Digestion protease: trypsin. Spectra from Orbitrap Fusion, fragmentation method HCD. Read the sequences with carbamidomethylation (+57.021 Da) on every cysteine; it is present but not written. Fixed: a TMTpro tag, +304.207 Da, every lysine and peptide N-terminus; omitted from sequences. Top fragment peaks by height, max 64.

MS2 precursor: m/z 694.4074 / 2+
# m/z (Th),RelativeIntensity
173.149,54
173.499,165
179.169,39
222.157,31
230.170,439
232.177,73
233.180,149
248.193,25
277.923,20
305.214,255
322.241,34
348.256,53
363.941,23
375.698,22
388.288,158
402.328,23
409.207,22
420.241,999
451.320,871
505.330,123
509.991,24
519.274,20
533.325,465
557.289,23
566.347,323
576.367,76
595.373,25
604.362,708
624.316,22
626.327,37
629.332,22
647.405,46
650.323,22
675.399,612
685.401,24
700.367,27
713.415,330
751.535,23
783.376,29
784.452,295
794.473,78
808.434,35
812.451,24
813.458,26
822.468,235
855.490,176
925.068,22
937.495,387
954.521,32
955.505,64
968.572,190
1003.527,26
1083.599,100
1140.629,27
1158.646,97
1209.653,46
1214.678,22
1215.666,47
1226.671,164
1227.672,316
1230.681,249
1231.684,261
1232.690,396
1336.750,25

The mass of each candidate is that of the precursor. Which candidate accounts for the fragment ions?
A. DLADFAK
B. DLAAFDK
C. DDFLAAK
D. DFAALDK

B fits best.

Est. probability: 99%
Explained peaks: b1 at 420.241 | y1 at 451.320 | b3 at 604.362 | b4 at 675.399 | b2 at 533.325 | b6 at 937.495 | y3 at 713.415 | y2 at 566.347 | y4 at 784.452 | tag ion at 305.214 | b5 at 822.468 | y6 at 968.572 | y5 at 855.490 | a2 at 505.330 | a5 at 794.473 | a3 at 576.367 | a4 at 647.405 | p-H2O++ at 685.401